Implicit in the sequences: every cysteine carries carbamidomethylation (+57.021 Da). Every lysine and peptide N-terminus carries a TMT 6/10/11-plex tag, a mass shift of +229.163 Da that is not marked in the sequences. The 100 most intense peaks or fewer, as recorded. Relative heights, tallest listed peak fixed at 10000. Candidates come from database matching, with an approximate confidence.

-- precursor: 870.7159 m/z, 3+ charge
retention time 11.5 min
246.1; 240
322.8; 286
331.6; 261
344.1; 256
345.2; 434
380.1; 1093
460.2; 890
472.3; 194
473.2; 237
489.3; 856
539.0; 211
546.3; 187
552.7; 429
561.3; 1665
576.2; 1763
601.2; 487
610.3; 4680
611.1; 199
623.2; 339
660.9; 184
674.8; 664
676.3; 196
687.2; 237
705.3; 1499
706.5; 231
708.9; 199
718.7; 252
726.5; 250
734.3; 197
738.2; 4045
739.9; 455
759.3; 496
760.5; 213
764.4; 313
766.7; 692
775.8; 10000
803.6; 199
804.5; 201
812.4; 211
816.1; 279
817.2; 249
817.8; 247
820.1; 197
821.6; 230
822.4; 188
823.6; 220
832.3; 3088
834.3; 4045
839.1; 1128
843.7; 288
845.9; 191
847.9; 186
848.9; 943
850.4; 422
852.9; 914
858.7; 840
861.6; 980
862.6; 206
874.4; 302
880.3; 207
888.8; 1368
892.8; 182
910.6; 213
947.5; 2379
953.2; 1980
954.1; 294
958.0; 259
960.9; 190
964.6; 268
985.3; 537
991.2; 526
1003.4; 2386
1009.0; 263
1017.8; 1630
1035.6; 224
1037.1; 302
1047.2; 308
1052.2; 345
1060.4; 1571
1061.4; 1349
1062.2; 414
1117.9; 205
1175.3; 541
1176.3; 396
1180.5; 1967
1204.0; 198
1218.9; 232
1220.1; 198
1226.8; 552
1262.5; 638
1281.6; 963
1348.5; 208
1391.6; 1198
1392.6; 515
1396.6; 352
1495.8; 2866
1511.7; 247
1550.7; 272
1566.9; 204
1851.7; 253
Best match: EREDESEDESDILEESPCGR - 99%
Mods: only the fixed ones
Molecular formula: C100[13C]4H165N28[15N]O47S
Error: +0.8 ppm
Explained intensity: 55%
Backbone bonds with an ion: 12 of 19
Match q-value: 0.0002
Protein: Nuclear receptor-binding protein 2 (Nrbp2, Q91V36)
Measured neutral mass: 2609.126 Da
Order not shown by the fragments: E1-E3, S6-E7, S10-D11, P17-R20
Peak assignments: 775.8 -> b11²⁺; 610.3 -> b8²⁺; 834.3 -> y7; 832.3 -> b12²⁺; 947.5 -> y8 or a6; 953.2 -> b14²⁺; 576.2 -> y5; 1017.8 -> b15²⁺; 1060.4 -> y9; 705.3 -> y6; 888.8 -> b13²⁺; 1391.6 -> y12; 380.1 -> b4²⁺; 861.6 -> y15²⁺; 852.9 -> y15-H2O²⁺; 489.3 -> y4; 766.7 -> b11-H2O²⁺; 674.8 -> b9²⁺; 1262.5 -> y11; 1392.6 -> y12+i; 759.3 -> b4; 552.7 -> b7²⁺; 322.8 -> b3²⁺; 1550.7 -> b11; 1009.0 -> b15-H2O²⁺; 1851.7 -> y16; 706.5 -> y6+i; 1348.5 -> b9

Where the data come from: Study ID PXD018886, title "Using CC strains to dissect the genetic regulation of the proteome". The sample is from Mus musculus. Recorded for this sample: material: liver; strain: Collaborative Cross inbred strains (mixed); mixed: 10 Collaborative Cross mice of both sexes plus pooled reference channel. The protein sample was treated with trypsin for digestion. Setup: Orbitrap Fusion Lumos, CID. Fragments were measured at unit resolution, so match them within 0.5 m/z.